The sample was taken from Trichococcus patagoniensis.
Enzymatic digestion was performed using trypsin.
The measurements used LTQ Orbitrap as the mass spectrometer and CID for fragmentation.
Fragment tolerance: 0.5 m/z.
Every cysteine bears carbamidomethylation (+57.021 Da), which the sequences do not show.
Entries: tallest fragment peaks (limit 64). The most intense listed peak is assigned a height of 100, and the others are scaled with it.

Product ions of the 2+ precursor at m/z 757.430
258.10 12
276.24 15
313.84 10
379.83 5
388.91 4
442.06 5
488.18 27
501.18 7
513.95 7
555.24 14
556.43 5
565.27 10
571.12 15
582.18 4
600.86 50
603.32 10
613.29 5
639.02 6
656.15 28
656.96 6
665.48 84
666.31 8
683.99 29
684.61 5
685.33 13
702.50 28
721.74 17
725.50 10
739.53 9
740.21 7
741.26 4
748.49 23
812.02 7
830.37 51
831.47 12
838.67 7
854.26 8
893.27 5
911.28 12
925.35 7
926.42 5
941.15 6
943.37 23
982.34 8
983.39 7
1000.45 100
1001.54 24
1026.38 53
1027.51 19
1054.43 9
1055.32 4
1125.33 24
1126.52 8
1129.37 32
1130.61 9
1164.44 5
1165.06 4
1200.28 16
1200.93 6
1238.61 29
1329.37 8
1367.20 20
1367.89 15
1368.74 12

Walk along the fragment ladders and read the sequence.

For precursor m/z 757.430 and charge 2+: neutral mass 1512.845 Da.

y series | from C-terminus | start H2O + H+ (19.018):
y2 276.24: +257.22 = perhaps A + W, or C(+57.02) + P, or E + K/Q, or R + T (order unknown)
y3 388.91: +112.67 = L/I
y4 488.18: +99.27 = V
y5 603.32: +115.14 = D
y6 702.50: +99.18 = V
y7 830.37: +127.87 = K/Q
y8 943.37: +113.00 = L/I
y9 1000.45: +57.08 = G
y10 1129.37: +128.92 = E
Remainder from the last y ion to MH+: 384.48 = a gap (residues unknown)

With a proton (1.007) as the starting point, the b ladder from the N-terminus reads:
b? 313.84: +312.83 = a gap (residues unknown)
b? 571.12: +257.28 = perhaps A + W, or C(+57.02) + P, or E + K/Q, or R + T (order unknown)
b? 911.28: +340.16 = a gap (residues unknown)
b? 1026.38: +115.10 = D
b? 1125.33: +98.95 = V
b? 1238.61: +113.28 = L/I
Spacing between the final b ion and MH+ minus water: 257.23 = perhaps A + W, or C(+57.02) + P, or E + K/Q, or R + T (order unknown)

Across the two ladders, b 313.84 to the complement of y 1129.37: 71.65 = A

Sequence with mass gaps: [312.83 Da]AEGL(K/Q)VDVL[257.22 Da]. L = Leu or Ile.

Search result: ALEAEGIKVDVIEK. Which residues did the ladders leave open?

312.83 = ALE (calculated 313.164)
257.22 = EK (calculated 257.138)
The whole peptide comes to 1512.840 Da, against 1512.845 measured.

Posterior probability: 0.99
Assignments: 276.24 is y2; 388.91 is y3; 488.18 is y4; 603.32 is y5; 702.50 is y6; 830.37 is y7; 943.37 is y8; 1000.45 is y9; 1129.37 is y10; 565.27 is y10++; 600.86 is y11++; 665.48 is y12++; 721.74 is y13++; 313.84 is b3; 571.12 is b6; 911.28 is b9; 1026.38 is b10; 1125.33 is b11; 1238.61 is b12; 685.33 is y6-NH3; 925.35 is y8-H2O; 893.27 is b9-H2O; 656.15 is a7 or y12-H2O++; 748.49 is precursor-H2O++; 831.47 is y7 M+1; 1001.54 is y9 M+1; 1027.51 is b10 M+1; 1126.52 is b11 M+1